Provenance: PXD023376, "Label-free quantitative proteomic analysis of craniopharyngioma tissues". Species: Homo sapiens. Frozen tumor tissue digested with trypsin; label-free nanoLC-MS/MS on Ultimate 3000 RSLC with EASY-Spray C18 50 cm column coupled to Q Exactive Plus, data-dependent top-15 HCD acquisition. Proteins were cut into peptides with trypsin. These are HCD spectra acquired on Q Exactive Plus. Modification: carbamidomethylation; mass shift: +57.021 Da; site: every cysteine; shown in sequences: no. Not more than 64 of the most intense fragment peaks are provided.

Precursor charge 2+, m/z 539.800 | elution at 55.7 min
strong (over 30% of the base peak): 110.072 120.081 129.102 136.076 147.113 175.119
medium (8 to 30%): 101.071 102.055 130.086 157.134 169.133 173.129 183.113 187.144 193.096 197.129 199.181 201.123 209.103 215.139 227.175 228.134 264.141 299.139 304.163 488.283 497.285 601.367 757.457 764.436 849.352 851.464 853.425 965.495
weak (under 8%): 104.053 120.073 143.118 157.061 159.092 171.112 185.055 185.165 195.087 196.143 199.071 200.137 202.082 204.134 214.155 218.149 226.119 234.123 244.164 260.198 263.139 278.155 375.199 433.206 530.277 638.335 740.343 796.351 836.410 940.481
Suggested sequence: INSYLLAER
Reliability: near certain
Close rivals: none
Explained intensity: 26% | Backbone bonds with an ion: 8 of 8 | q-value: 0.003 | Protein match: Protein-glutamine gamma-glutamyltransferase 2 (TGM2, P21980) | Organism: Homo sapiens | Measured neutral mass: 1077.585 Da | Specificity: one end was not made by the enzyme | Order not shown by the fragments: none
Ions assigned: 175.119 y1, 304.163 y2, 375.199 y3, 488.283 y4, 601.367 y5, 764.436 y6, 851.464 y7, 965.495 y8, 228.134 b2, 200.137 a2, 102.055 imm E, 136.076 imm Y